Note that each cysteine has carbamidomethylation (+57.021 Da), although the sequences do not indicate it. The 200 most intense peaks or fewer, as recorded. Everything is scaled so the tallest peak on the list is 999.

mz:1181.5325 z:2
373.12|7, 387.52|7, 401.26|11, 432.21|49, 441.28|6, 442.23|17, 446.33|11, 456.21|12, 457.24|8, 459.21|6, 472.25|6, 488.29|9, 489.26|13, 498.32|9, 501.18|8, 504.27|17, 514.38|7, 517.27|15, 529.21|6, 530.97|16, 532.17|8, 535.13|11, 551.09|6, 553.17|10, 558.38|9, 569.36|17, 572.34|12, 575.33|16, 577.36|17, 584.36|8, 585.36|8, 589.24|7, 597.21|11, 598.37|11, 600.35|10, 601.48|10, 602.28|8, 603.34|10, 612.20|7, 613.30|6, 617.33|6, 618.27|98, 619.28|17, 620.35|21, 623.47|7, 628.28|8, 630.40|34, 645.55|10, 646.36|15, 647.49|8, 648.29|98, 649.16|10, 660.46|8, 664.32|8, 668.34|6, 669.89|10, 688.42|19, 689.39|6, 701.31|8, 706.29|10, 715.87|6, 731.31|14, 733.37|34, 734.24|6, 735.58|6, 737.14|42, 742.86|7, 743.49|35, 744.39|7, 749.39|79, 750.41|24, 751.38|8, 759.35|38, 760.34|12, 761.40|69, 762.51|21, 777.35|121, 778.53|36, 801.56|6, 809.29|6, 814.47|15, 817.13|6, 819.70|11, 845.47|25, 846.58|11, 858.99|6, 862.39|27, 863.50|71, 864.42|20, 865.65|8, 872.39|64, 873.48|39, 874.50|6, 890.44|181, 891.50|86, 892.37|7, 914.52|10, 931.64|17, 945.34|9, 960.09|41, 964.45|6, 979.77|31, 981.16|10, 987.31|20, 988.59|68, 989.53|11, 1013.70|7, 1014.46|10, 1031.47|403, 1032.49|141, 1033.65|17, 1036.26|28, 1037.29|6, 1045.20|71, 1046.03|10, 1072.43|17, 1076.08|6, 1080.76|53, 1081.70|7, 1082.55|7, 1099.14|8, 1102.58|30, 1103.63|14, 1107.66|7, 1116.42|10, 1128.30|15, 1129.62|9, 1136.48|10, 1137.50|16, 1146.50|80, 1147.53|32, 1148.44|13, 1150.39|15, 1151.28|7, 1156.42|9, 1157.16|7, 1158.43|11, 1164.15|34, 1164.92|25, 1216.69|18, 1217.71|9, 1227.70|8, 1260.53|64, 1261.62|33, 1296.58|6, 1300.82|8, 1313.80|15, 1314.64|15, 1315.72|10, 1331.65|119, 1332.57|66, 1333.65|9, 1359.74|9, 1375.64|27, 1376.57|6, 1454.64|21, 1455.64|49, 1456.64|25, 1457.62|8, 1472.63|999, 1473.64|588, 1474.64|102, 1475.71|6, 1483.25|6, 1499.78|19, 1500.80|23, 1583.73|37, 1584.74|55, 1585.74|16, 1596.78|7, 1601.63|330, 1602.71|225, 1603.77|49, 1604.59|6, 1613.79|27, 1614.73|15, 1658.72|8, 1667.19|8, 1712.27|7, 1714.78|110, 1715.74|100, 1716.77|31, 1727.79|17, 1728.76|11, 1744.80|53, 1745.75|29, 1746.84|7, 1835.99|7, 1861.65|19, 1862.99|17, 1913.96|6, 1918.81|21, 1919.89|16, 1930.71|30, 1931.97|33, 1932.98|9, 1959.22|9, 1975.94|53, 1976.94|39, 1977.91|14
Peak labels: {"432.21": "y3", "618.27": "y4", "749.39": "y5", "863.50": "y6", "1031.47": "y8", "1146.50": "y9", "1260.53": "y10", "1375.64": "y11", "1472.63": "y12", "1601.63": "y13", "1714.78": "y14", "1918.81": "y16", "960.09": "y16^2", "1975.94": "y17", "988.59": "y17^2", "1045.20": "y18^2", "648.29": "b7", "761.40": "b8", "890.44": "b9", "1102.58": "b11", "1331.65": "b13", "1613.79": "b16", "1744.80": "b17", "1930.71": "b18", "845.47": "y6-H2O", "1454.64": "y12-H2O", "1455.64": "y12-NH3", "1583.73": "y13-H2O", "1584.74": "y13-NH3", "630.40": "b7-H2O", "743.49": "b8-H2O", "872.39": "b9-H2O", "620.35": "a7", "733.37": "a8", "862.39": "a9", "619.28": "y4+i", "649.16": "b7+i", "744.39": "b8-H2O+i", "750.41": "y5+i", "762.51": "b8+i", "846.58": "y6-H2O+i", "864.42": "y6+i", "873.48": "b9-H2O+i", "891.50": "b9+i", "1032.49": "y8+i", "1103.63": "b11+i", "1147.53": "y9+i", "1261.62": "y10+i", "1332.57": "b13+i", "1376.57": "y11+i", "1456.64": "y12-NH3+i", "1473.64": "y12+i", "1585.74": "y13-NH3+i", "1602.71": "y13+i", "1614.73": "b16+i", "1715.74": "y14+i", "1745.75": "b17+i", "1919.89": "y16+i", "1976.94": "y17+i"}
Interpretation: AMAIGGFIEPDNDPANMWQER, 99%
Elemental formula: C102H152N28O33S2
Precursor mass error: -0.6 ppm
Intensity explained: 73%
Bond coverage: 14 of 20
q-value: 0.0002
Protein match: Trehalose monomycolate exporter MmpL3 (mmpL3, P9WJV5)
Location: 476-496
Species: Mycobacterium tuberculosis
Neutral mass: 2361.050 Da

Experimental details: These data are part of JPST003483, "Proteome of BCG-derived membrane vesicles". Organism: Mycobacterium tuberculosis variant bovis BCG. Sample conditions: strain: BCG; material: membrane vesicles; extract: SDS-PAGE in-gel tryptic digest. The digesting enzyme was trypsin. Source instrument: LTQ Orbitrap Velos Pro. Low-resolution MS/MS; allow 0.5 m/z on fragment masses.